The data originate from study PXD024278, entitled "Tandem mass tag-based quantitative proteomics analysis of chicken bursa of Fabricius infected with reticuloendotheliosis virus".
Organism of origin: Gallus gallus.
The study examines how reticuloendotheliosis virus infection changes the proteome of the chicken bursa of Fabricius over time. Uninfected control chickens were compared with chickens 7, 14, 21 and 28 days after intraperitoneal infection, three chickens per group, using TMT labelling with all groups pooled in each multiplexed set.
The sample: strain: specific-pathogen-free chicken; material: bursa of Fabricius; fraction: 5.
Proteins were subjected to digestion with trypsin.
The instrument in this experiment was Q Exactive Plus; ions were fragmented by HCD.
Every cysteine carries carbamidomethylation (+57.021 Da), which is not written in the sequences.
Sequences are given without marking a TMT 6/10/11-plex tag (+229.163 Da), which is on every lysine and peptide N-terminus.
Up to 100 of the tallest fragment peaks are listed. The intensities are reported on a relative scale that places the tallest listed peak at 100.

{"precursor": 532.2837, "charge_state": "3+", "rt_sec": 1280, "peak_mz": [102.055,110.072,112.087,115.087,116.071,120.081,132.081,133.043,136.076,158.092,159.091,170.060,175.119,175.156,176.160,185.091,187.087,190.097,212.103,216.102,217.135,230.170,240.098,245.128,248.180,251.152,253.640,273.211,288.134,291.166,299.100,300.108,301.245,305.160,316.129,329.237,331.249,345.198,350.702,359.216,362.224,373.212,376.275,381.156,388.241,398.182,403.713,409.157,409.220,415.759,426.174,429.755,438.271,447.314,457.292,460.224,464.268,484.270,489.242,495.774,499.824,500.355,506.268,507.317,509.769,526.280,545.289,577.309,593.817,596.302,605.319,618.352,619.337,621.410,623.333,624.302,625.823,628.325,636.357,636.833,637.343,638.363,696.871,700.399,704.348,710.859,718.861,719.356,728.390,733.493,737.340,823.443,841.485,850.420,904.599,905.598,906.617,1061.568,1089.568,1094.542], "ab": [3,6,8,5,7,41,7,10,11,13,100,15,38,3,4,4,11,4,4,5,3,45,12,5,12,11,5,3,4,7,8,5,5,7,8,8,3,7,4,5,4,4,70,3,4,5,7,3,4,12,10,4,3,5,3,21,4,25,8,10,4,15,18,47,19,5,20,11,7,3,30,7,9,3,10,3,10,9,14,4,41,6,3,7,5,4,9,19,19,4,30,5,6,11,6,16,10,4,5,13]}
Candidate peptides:
#1 DRPFICAPSFR	near certain, 99%
Mods: only the fixed ones; Elemental formula: C69[13C]4H112N19[15N]O18S; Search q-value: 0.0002; Residues the ladder does not order: P3-F4, S9-F10
Marked peaks: y1 (175.119), y3 (409.220), y4 (506.268), y4++ (253.640), y5 (577.309), y6 (737.340), y7 (850.420), y9 (1094.542), y10++ (625.823), b1 (345.198), b2++ (251.152), b4++ (373.212), b5++ (429.755), b6++ (509.769), b7 (1089.568), b7++ (545.289), b8++ (593.817), b10++ (710.859), y1-NH3 (158.092), y2-NH3 (305.160), y4-NH3 (489.242), y4-NH3++ (245.128), b2-NH3 (484.270), b3-NH3++ (291.166), b4-NH3 (728.390), b5-NH3 (841.485), b9-H2O++ (628.325), a7 (1061.568), p-H2O+++ (526.280), imm R-NH3 (112.087), imm F (120.081), imm C(cam) (133.043), tag ion (230.170)